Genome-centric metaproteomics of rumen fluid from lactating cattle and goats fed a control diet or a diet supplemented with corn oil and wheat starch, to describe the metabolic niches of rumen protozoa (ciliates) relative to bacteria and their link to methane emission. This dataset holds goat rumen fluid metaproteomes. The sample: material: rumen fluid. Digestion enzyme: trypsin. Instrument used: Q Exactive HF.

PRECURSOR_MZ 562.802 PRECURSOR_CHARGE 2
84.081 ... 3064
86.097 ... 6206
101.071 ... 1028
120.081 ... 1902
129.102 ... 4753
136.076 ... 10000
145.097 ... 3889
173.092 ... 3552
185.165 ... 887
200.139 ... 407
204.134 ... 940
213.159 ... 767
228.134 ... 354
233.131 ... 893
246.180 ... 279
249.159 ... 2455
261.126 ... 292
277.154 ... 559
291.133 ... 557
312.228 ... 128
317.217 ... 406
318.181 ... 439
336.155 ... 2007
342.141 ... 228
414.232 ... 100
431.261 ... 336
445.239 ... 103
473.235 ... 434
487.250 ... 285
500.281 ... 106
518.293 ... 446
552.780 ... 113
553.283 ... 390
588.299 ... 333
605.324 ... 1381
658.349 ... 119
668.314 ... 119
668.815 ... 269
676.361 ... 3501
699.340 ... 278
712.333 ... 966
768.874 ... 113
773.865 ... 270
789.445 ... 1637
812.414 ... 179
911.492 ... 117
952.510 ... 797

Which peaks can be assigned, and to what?
204.13 = y2, 317.22 = y3, 431.26 = y4, 518.29 = y5, 605.32 = y6, 676.36 = y7, 789.45 = y8, 952.51 = y9, 173.09 = b2, 336.16 = b3, 129.10 = y1-H2O, 414.23 = y4-NH3, 500.28 = y5-H2O, 588.30 = y6-NH3, 658.35 = y7-H2O, 145.10 = a2, 200.14 = int. NL-CO, 228.13 = int. NL, 249.16 = int. YI-CO, 277.15 = int. YI, 84.08 = K-NH3 immonium, 86.10 = L/I immonium, 136.08 = Y immonium

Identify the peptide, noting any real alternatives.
{"TAYIASSNLGK": 0.99}

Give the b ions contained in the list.
b2 and b3.